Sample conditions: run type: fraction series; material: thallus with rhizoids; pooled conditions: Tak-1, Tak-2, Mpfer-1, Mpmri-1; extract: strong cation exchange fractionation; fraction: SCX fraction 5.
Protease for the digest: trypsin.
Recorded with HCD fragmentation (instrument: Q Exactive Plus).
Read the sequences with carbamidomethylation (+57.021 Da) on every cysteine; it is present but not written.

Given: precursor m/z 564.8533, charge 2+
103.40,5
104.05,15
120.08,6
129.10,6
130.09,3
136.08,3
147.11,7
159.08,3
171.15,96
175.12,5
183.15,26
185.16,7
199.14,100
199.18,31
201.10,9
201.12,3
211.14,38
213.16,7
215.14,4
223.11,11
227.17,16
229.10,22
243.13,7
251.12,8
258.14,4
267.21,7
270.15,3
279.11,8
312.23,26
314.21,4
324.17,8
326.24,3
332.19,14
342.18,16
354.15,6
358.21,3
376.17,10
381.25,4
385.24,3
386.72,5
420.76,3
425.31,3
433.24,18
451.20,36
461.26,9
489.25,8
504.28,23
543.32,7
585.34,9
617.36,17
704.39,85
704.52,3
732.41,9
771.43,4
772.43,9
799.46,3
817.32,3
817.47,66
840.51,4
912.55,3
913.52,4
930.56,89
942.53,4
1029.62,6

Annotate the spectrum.
199.14 is b2, 171.15 is a2, 930.56 is y9, 704.39 is y7, 817.47 is y8, 199.18 is internal IL-CO, 312.23 is b3, 504.28 is y5, 433.24 is y4, 617.36 is y6, 227.17 is internal IL, 332.19 is y3, 147.11 is y1, 213.16 is internal VI, 185.16 is internal VI-CO, 129.10 is y1-H2O, 1029.62 is y10, 314.21 is internal ILS, 258.14 is y2-NH3, 159.08 is internal TG, 201.12 is internal LS, 130.09 is y1-NH3, 799.46 is y8-H2O, 326.24 is internal VIL, 912.55 is y9-H2O, 425.31 is b4, 385.24 is internal LSLA

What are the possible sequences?
VVILSLATGQK
How sure: 0.99

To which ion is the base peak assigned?
The ion b2 accounts for m/z 199.14: the first 2 residues (VV), charge 1+.

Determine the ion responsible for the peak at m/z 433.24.
It is y4 at m/z 433.24: the last 4 residues (TGQK), charge 1+.